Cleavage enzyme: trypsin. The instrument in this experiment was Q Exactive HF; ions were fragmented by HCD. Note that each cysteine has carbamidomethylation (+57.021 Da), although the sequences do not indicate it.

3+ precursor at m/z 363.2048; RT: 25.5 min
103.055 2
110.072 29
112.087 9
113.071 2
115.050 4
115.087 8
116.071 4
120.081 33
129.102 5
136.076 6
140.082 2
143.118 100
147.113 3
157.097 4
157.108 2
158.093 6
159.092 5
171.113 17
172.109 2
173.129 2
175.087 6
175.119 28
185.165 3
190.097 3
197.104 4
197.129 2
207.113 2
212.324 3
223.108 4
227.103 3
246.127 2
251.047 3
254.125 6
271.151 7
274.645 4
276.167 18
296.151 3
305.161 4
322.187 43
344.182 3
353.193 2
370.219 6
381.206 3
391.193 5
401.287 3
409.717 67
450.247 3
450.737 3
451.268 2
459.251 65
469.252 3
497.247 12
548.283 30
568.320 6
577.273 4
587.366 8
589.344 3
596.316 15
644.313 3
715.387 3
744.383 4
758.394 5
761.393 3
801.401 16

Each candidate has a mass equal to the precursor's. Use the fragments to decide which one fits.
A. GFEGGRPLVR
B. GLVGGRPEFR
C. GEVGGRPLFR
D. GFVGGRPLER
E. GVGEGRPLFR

Final answer: B, GLVGGRPEFR.

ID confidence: 0.99
Annotated peaks:
* 143.118 = a(2)
* 409.717 = y(7)(2+)
* 459.251 = y(8)(2+)
* 322.187 = y(2)
* 120.081 = immonium F
* 548.283 = y(4)
* 175.119 = y(1)
* 171.113 = b(2)
* 801.401 = y(7)-17
* 112.087 = immonium R-17
* 271.151 = int GGR
* 370.219 = int VGGR
* 158.093 = y(1)-17
* 129.102 = int VG-28
* 744.383 = y(6)-17
* 157.097 = int VG
* 115.050 = int GG
* 305.161 = y(2)-17
* 274.645 = y(4)(2+)
* 227.103 = int PE
* 381.206 = y(6)(2+)
* 450.737 = y(8)-17(2+)
* 450.247 = y(8)-18(2+)
* 344.182 = y(5)-17(2+)
* 157.108 = y(1)-18